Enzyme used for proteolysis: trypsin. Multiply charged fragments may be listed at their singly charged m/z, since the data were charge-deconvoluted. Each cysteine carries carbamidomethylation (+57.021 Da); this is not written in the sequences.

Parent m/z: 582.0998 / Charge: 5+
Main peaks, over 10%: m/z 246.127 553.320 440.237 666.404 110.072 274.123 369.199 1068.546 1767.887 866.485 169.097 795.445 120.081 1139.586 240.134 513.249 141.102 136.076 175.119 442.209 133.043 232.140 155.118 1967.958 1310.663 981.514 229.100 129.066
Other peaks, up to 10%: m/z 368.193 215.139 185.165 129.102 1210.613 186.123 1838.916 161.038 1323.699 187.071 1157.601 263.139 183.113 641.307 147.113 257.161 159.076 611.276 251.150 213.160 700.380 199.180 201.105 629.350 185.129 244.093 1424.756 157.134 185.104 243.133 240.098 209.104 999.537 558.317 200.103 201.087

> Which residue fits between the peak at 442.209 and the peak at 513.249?
Difference 71.040, in line with alanine (A) (residue mass 71.037).

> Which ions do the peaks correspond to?
175.119 -> y1; 232.140 -> y2; 369.199 -> y3; 185.104 -> y3++; 440.237 -> y4; 553.320 -> y5; 666.404 -> y6; 795.445 -> y7; 866.485 -> y8; 981.514 -> y9; 1068.546 -> y10; 1139.586 -> y11; 1210.613 -> y12; 1323.699 -> y13; 274.123 -> b2; 442.209 -> b4; 513.249 -> b5; 641.307 -> b6; 1767.887 -> b17; 1838.916 -> b18; 133.043 -> a1; 246.127 -> a2; 141.102 -> PA-CO internal; 157.134 -> AL-CO internal; 159.076 -> AS internal; 169.097 -> PA internal; 185.129 -> AL internal; 185.165 -> VL-CO internal; 187.071 -> DA internal; 200.103 -> AQ internal; 201.087 -> AE internal; 209.104 -> AH internal; 213.160 -> VL internal; 215.139 -> EL-CO internal; 240.134 -> PAA internal; 243.133 -> EL internal; 244.093 -> QD internal; 368.193 -> PAAQ internal; 611.276 -> PAAQQD internal; 110.072 -> H immonium

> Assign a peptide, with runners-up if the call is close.
CLPAAQQDAALAHHVLAASDAELLAHGR
Assignment confidence: near certain

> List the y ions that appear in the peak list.
y1, y2, y3, y4, y5, y6, y7, y8, y9, y10, y11, y12 and y13.